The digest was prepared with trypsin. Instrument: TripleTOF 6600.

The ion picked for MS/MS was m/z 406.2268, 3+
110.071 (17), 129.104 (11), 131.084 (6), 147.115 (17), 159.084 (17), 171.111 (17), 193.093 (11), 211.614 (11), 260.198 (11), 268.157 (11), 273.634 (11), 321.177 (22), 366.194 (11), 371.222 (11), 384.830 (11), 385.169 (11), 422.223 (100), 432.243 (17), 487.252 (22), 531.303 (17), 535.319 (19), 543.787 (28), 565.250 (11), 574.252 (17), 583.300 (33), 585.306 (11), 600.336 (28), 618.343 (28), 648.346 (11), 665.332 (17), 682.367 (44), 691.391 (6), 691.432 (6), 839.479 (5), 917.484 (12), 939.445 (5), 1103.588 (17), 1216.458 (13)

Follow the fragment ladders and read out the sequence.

A precursor at m/z 406.2268 with charge 3+ means a neutral mass of 1215.659 Da.

y-ion ladder, read starting at the C-terminus, from H2O plus a proton (19.018):
y1 147.115: +128.097 = K
y3 321.177: +174.062 = tentatively S + S
y4 422.223: +101.046 = T
y5 535.319: +113.096 = L/I
y7 691.391: +156.072 = a gap (could be G + V, in either order)
y? 1103.588: +412.197 = an unresolved gap
Delta mass, final y ion to intact peptide (MH+): 113.08 = L/I

The b ions, taken from the N-terminus, build up from a proton (1.007):
b? 583.300: +582.293 = an unresolved gap
b? 682.367: +99.067 = V

Given the precursor mass, the b ion at 583.300 and the y ion at 691.391 break bonds that are 57.02 apart: G

From these steps alone: L[412.197]GVLT[174.062]K. Leu and Ile weigh the same, so both are written L.

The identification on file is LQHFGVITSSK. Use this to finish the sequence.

The gap of 412.197 is QHF, calculated 412.186.
The gap of 174.062 is SS, calculated 174.064.
The whole peptide comes to 1215.661 Da, against 1215.659 measured.

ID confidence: 0.99
Labelled peaks: 422.223 (y4), 682.367 (b6), 583.300 (b5), 543.787 (y10-NH3(2+)), 321.177 (y3), 535.319 (y5), 110.071 (immonium H), 147.115 (y1), 665.332 (b6-NH3), 1103.588 (y10), 129.104 (y1-H2O), 211.614 (y4(2+)), 268.157 (y5(2+)), 691.391 (y7)